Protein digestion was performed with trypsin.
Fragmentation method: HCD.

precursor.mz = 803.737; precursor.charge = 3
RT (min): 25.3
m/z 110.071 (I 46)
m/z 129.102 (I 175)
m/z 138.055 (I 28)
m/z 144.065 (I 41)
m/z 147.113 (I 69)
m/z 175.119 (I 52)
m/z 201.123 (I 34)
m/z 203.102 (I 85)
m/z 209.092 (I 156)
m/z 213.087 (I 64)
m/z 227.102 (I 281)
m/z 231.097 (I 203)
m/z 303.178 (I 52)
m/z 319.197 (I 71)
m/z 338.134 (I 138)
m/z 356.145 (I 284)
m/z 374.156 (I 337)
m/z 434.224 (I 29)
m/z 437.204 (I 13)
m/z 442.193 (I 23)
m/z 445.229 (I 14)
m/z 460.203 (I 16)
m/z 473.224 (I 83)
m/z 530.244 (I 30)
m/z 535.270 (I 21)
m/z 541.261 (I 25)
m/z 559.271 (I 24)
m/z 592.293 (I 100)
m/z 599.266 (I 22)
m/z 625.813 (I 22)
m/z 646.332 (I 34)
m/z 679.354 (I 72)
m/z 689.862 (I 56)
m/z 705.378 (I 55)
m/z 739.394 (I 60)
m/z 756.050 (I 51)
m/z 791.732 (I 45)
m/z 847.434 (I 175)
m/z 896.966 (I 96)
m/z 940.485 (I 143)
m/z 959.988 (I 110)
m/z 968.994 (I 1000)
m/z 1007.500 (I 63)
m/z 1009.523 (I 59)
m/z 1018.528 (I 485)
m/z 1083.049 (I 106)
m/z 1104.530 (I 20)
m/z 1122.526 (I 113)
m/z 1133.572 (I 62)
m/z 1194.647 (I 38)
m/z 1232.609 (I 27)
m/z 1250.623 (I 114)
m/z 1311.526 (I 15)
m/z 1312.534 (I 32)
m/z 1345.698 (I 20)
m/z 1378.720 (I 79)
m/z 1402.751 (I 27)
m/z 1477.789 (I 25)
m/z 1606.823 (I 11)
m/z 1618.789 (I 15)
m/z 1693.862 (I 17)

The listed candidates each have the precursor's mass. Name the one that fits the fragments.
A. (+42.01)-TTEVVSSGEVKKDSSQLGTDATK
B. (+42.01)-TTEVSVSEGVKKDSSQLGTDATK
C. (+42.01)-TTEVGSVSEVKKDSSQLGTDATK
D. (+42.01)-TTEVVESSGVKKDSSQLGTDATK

C: (+42.01)-TTEVGSVSEVKKDSSQLGTDATK.

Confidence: 99%
Marked peaks: 129.102 (y1-18) | 144.065 (b1) | 147.113 (y1) | 203.102 (int. TE-28) | 213.087 (int. TE-18) | 227.102 (b2-18) | 231.097 (int. TE) | 319.197 (y3) | 356.145 (b3-18) | 374.156 (b3) | 434.224 (y4) | 445.229 (a4) | 473.224 (b4) | 530.244 (b5) | 535.270 (y5) | 592.293 (y6) | 599.266 (b6-18) | 625.813 (y12^2+) | 679.354 (y20^3+) | 689.862 (y13^2+) | 705.378 (y7) | 739.394 (y14^2+) | 756.050 (y22^3+) | 847.434 (y16^2+) | 896.966 (y17^2+) | 940.485 (y18^2+) | 959.988 (y19-18^2+) | 968.994 (y19^2+) | 1007.500 (y10) | 1009.523 (y20-18^2+) | 1018.528 (y20^2+) | 1083.049 (y21^2+) | 1122.526 (y11) | 1133.572 (y22^2+) | 1232.609 (y12-18) | 1250.623 (y12) | 1378.720 (y13) | 1477.789 (y14) | 1606.823 (y15) | 1693.862 (y16)